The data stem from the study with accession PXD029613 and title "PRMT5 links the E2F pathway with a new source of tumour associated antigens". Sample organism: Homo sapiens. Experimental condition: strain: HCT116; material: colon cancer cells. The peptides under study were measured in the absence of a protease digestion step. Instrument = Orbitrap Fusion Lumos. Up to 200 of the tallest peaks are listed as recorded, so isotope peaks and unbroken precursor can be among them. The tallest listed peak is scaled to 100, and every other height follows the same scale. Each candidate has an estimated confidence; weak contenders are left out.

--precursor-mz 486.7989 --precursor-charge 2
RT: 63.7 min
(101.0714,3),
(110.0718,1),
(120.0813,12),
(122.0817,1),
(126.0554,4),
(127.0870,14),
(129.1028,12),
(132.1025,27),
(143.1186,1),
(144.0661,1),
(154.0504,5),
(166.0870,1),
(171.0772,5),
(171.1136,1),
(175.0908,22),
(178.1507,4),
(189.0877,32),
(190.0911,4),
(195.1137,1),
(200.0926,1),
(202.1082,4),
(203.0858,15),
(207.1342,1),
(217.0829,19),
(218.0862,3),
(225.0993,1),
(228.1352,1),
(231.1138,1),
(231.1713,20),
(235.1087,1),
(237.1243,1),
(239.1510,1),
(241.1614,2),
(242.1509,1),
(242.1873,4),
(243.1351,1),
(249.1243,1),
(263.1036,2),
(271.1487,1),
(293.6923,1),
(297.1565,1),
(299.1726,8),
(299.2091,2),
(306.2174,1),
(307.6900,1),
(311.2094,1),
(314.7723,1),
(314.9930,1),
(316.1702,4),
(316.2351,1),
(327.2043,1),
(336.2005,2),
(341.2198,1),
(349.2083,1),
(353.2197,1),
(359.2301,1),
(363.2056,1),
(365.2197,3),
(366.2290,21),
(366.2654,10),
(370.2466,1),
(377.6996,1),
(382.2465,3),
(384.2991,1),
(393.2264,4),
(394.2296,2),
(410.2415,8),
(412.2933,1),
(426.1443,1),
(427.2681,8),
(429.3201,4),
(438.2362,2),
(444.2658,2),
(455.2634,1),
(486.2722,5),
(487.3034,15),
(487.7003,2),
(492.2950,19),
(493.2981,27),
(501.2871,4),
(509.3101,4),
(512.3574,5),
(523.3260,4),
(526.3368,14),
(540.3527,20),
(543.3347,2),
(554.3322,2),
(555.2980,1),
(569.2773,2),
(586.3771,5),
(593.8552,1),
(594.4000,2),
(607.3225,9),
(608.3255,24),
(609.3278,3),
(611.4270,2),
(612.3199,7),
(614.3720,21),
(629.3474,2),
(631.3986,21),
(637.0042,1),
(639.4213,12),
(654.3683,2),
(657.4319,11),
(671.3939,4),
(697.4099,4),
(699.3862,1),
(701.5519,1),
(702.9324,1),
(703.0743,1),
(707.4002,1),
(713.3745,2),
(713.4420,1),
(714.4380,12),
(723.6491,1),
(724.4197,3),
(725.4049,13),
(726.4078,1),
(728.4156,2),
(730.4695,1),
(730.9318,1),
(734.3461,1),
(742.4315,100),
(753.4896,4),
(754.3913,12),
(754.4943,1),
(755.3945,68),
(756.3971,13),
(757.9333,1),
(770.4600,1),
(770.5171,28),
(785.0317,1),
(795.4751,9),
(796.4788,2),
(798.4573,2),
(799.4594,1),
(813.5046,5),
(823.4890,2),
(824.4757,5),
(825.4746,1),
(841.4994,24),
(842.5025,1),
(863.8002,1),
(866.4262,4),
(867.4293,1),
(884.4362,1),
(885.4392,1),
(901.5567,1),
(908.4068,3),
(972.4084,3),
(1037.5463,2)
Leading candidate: AMIKGLQVL
Chance of being right: 99%
PTMs: none
Calculated mass: 971.5838 Da
Precursor mass error: -0.5 ppm
Intensity explained: 39%
Bond coverage: 8 of 8
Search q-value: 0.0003
Precursor neutral mass: 971.583 Da
Order taken from the database: none
Identified fragments:
ion	m/z
y1+	132.1025
y2+	231.1713
y3+	359.2301
y6+	657.4319
y7+	770.5171
y8+	901.5567
b2+	203.0858
b3+	316.1702
b4+	444.2658
b5+	501.2871
b6+	614.3720
b6++	307.6900
b7+	742.4315
b8+	841.4994
y3-H2O+	341.2198
y7-NH3+	753.4896
b6-NH3++	299.1726
b7-H2O+	724.4197
b7-NH3+	725.4049
b7-NH3++	363.2056
b8-H2O+	823.4890
b8-NH3+	824.4757
a2+	175.0908
a6+	586.3771
a7+	714.4380
a8+	813.5046
internal IKG	299.2091
internal IKGL	412.2933
internal KGLQ	427.2681
immonium Q	101.0714
b7-NH3+ 13C	726.4078
y7-NH3+ 13C	754.4943
b8-NH3+ 13C	825.4746
b8+ 13C	842.5025
Probable second peptide in the scan: SEFDVRAF, 2+, precursor 485.74. Ions: y1+ 166.0870, b2+ 217.0829, y2+ 237.1243, y3+ 393.2264, y4+ 492.2950, y5+ 607.3225, b6+ 734.3461, y6+ 754.3913